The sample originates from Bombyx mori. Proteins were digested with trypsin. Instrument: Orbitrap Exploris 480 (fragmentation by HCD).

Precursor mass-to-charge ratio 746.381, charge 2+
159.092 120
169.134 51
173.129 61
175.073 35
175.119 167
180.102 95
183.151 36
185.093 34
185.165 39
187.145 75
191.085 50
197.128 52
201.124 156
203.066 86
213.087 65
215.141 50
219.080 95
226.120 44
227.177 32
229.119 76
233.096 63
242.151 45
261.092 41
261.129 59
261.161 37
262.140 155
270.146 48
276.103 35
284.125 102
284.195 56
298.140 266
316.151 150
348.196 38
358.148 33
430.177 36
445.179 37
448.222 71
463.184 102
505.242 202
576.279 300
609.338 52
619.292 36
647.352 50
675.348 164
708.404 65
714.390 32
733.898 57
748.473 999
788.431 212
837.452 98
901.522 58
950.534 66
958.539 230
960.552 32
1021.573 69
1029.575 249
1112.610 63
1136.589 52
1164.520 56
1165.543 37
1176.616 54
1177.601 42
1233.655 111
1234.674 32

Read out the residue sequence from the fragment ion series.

Neutral mass 1490.747 Da (precursor m/z 746.381, 2+).

y ions: C-terminus first, starting mass water plus a proton (19.018):
y2 262.140: +243.122 = maybe D + K, or R + S; order not shown
y3 448.222: +186.082 = W
y4 505.242: +57.020 = G
y5 576.279: +71.037 = A
y6 675.348: +99.069 = V
y7 788.431: +113.083 = L/I
y8 901.522: +113.091 = L/I
y9 958.539: +57.017 = G
y10 1029.575: +71.036 = A
y11 1176.616: +147.041 = M(+15.99)
From the last y ion to the intact peptide (MH+): 315.14 = maybe E + W; order not shown

Beginning at a proton (1.007), read the b ions from the N-terminus:
b2 203.066: +202.059 = maybe A + M, or D + S; order not shown
b3 316.151: +113.085 = L/I
b4 463.184: +147.033 = M(+15.99)

That gives {202.059}LM(ox)AGLLVAGW{243.122}; these steps do not settle the rest. Leu and Ile weigh the same, so both are written L.

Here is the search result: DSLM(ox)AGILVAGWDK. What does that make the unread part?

The gap of 202.059 is DS, calculated 202.059.
The gap of 243.122 is DK, calculated 243.122.
The peptide's calculated mass is 1490.744 Da.

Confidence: 99%
Identified fragments:
  159.092 W immonium
  173.129 internal-SL-CO
  175.073 a2
  191.085 internal-M(ox)A-CO
  201.124 internal-SL
  203.066 b2
  219.080 internal-M(ox)A
  227.177 internal-IL
  242.151 internal-AGI
  261.129 internal-LM(ox)
  262.140 y2
  276.103 internal-M(ox)AG
  298.140 b3-H2O
  316.151 b3
  445.179 b4-H2O
  448.222 y3
  463.184 b4
  505.242 y4
  576.279 y5
  675.348 y6
  788.431 y7
  901.522 y8
  958.539 y9
  1029.575 y10
  1112.610 y11-CH4SO
  1176.616 y11